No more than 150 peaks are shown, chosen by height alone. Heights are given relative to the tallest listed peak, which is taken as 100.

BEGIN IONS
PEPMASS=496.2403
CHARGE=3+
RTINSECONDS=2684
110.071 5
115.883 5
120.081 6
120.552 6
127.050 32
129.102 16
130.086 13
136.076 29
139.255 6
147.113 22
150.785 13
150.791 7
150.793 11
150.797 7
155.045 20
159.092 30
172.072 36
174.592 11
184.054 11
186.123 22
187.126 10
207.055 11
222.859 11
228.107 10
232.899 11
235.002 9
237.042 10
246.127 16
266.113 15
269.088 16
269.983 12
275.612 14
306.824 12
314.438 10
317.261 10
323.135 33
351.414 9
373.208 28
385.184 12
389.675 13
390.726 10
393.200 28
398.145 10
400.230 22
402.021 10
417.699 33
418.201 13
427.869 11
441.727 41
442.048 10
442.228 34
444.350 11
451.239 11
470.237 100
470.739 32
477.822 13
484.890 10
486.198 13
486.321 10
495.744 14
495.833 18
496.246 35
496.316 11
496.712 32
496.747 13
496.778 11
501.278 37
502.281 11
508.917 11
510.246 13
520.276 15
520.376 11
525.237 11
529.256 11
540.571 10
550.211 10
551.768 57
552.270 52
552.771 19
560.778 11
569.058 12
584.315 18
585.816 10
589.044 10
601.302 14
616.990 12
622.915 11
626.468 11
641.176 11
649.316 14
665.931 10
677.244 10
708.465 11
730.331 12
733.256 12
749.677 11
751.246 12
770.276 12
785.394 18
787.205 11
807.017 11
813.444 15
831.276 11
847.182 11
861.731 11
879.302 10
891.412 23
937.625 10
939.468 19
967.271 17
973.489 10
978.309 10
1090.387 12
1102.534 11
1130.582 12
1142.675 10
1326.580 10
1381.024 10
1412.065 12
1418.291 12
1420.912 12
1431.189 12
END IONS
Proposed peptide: GNNVYGPHQFPEK, probability 99%
Modifications: none; Chemical formula: C67H95N19O20; Mass error: -0.7 ppm; Share of listed intensity explained: 35%; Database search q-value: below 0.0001; Source protein: NAD(P)-binding domain-containing protein (CHLRE_02g083800v5, A0A2K3E0N9); Location: 197-209; Organism: Chlamydomonas reinhardtii; Residues whose order the peaks leave open: G1-N2, H8-Q9, P11-E12
Fragment assignments: [(110.071, "immonium H"), (120.081, "immonium F"), (129.102, "y1-H2O+"), (130.086, "y1-NH3+"), (136.076, "immonium Y"), (147.113, "y1+"), (155.045, "b2-NH3+"), (172.072, "b2+"), (269.088, "b3-NH3+"), (373.208, "y3+"), (385.184, "b4+"), (393.200, "y6++"), (441.727, "y7++"), (442.228, "y7++ 13C"), (470.237, "y8++"), (470.739, "y8++ 13C"), (510.246, "int. PHQF"), (520.276, "y4+"), (551.768, "y9++"), (552.270, "y9++ 13C"), (552.771, "y9++ 13C2"), (601.302, "y10++"), (649.316, "y11-H2O++"), (785.394, "y6+"), (939.468, "y8+"), (1102.534, "y9+")]

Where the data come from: The analysed material came from Chlamydomonas reinhardtii. Experimental condition: material: soluble secretome of mating gametes; extract: SDS-PAGE gel slice, tryptic digest. Digestion enzyme: trypsin. Instrument | Orbitrap Fusion.